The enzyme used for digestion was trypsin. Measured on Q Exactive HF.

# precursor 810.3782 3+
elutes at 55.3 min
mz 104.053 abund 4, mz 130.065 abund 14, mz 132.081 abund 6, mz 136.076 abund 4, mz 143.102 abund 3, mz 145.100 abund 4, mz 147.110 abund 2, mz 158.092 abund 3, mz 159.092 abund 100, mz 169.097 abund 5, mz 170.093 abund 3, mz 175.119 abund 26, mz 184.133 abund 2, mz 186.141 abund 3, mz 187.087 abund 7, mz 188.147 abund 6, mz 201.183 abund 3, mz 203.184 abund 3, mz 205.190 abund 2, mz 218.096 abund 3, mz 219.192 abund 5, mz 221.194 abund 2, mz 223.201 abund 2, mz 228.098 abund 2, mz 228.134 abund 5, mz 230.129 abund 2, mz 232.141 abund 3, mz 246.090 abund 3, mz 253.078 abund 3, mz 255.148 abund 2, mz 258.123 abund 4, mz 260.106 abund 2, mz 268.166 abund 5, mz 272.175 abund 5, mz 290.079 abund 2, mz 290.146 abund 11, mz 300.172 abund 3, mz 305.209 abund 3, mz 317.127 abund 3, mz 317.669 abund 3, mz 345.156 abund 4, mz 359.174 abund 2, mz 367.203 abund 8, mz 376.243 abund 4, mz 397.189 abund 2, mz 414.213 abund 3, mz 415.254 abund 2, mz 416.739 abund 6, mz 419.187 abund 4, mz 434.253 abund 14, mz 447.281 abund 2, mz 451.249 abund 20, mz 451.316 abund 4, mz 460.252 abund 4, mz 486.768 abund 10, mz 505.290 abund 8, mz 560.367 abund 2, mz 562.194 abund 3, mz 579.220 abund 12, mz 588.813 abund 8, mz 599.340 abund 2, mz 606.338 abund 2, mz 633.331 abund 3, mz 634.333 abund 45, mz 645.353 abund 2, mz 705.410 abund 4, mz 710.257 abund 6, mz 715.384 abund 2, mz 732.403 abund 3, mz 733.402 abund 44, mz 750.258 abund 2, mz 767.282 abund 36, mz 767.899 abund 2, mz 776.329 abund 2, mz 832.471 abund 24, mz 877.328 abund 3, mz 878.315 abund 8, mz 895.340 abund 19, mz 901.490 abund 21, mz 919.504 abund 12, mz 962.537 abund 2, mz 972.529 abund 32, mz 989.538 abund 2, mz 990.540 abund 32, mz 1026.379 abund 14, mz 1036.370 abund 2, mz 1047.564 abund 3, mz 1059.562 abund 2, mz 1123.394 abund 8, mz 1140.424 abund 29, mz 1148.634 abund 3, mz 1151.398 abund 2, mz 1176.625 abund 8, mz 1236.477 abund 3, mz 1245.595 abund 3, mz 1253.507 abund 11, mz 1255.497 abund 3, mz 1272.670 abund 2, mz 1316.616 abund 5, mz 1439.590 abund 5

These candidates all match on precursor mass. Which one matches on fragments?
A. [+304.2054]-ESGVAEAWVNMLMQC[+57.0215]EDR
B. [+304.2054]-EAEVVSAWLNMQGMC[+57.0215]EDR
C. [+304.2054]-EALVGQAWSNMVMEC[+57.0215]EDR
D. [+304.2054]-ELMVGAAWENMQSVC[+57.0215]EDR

B

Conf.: 99%
Marked peaks: 104.053 imm(M), 158.092 y_1-17, 159.092 imm(W), 175.119 y_1, 218.096 internal NM-28, 228.134 internal LN, 230.129 internal AW-28, 246.090 internal NM, 258.123 internal AW, 260.106 internal MQ, 272.175 internal WL-28, 290.079 internal C[+57.0215]E, 290.146 y_2, 300.172 internal WL, 317.127 internal MQG, 345.156 internal SAW, 359.174 internal LNM, 414.213 internal WLN, 419.187 y_3, 434.253 b_1, 505.290 b_2, 562.194 y_4-17, 579.220 y_4, 606.338 a_3, 634.333 b_3, 705.410 a_4, 710.257 y_5, 733.402 b_4, 750.258 y_6-17, 767.282 y_6, 832.471 b_5, 877.328 y_7-18, 878.315 y_7-17, 895.340 y_7, 901.490 b_6-18, 919.504 b_6, 972.529 b_7-18, 990.540 b_7, 1026.379 y_8, 1123.394 y_9-17, 1140.424 y_9, 1176.625 b_8, 1236.477 y_10-17, 1253.507 y_10, 1439.590 y_11